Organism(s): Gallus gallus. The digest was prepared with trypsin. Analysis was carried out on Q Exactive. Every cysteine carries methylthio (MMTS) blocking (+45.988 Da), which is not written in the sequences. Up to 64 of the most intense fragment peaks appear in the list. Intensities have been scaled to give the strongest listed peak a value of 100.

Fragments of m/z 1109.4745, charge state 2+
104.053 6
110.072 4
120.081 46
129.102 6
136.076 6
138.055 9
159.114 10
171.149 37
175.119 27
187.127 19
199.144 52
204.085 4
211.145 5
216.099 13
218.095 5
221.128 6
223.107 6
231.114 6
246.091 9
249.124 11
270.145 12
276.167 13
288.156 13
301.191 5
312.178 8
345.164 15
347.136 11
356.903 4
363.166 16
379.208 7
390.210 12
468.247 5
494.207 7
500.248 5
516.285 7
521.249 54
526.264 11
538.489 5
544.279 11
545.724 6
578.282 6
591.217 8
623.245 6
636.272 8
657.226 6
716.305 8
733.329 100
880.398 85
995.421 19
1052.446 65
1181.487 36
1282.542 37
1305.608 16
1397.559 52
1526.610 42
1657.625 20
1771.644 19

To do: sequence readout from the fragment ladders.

The precursor's neutral mass is 2216.934 Da, given m/z 1109.4745 and charge 2+.

Stepping through the y ions from the C-terminus, beginning from water plus a proton (19.018):
y1 175.119: +156.101 = R
y2 276.167: +101.048 = T
y3 390.210: +114.043 = N
y4 521.249: +131.039 = M
y5 636.272: +115.023 = D
y6 733.329: +97.057 = P
y7 880.398: +147.069 = F
y8 995.421: +115.023 = D
y9 1052.446: +57.025 = G
y10 1181.487: +129.041 = E
y11 1282.542: +101.055 = T
y12 1397.559: +115.017 = D
y13 1526.610: +129.051 = E
From the end of the y ladder to the whole peptide (MH+): 691.33 = an unresolved gap

The steps fix <691.33>EDTEGDFPDMNTR, where a mass stands for residues that they leave open.

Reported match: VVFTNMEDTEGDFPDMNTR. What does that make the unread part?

VVFTNM accounts for the 691.33 gap (calc. 691.336).
The peptide's calculated mass is 2216.935 Da.

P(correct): 99%
Peak assignments: 104.053 immonium M; 120.081 immonium F; 171.149 a(2); 175.119 y(1); 199.144 b(2); 216.099 int. TN; 218.095 int. NM-CO; 221.128 int. FT-CO; 231.114 int. FT-H2O; 246.091 int. NM; 249.124 int. FT; 276.167 y(2); 347.136 int. TNM; 363.166 int. FTN; 390.210 y(3); 494.207 int. FTNM; 521.249 y(4); 544.279 b(5)-NH3; 636.272 y(5); 716.305 y(6)-NH3; 733.329 y(6); 880.398 y(7); 995.421 y(8); 1052.446 y(9); 1181.487 y(10); 1282.542 y(11); 1397.559 y(12); 1526.610 y(13); 1657.625 y(14)